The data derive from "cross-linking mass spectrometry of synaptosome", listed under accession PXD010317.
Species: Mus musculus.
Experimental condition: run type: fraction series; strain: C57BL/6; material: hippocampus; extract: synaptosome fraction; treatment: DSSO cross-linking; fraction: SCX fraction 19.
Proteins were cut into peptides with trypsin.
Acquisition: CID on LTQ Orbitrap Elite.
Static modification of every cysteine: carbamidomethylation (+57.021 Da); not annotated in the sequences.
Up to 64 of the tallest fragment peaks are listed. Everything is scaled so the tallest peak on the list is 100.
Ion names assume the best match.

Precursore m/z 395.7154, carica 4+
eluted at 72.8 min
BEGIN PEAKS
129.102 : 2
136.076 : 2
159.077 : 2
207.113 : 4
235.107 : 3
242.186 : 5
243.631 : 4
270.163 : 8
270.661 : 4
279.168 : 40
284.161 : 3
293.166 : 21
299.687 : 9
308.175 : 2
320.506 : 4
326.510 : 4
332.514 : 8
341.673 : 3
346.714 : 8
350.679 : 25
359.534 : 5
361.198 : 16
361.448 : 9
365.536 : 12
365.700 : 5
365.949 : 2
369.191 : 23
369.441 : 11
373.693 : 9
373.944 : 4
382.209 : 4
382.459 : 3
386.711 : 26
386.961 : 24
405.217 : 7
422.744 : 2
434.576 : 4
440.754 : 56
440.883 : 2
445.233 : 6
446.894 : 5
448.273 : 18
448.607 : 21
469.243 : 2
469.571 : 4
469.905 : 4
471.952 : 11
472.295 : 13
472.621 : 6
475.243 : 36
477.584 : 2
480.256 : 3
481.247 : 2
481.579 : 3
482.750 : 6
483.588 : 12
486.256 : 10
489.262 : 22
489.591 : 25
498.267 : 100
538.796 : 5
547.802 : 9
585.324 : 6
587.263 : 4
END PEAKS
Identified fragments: 498.267 is y8^2; 440.754 is y7^2; 489.591 is y12^3; 350.679 is b6^2; 489.262 is y8-H2O^2; 293.166 is b5^2; 365.536 is y9^3; 486.256 is b4; 547.802 is y9^2; 346.714 is y5^2; 332.514 is y8^3; 585.324 is b5; 242.186 is b2; 446.894 is y11^3; 538.796 is y9-H2O^2; 243.631 is b4^2; 341.673 is b6-H2O^2; 284.161 is b5-H2O^2
Candidate sequences:
  IKN(+0.98)EVDSTLTFRR | 0.95
Modifications: deamidation on N3 | Monoisotopic mass: 1578.8366 Da | Precursor mass error: -2.6 ppm | Cleavages seen: 6 of 12 | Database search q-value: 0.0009 | Protein's organism: Mus musculus | Precursor neutral mass: 1578.832 Da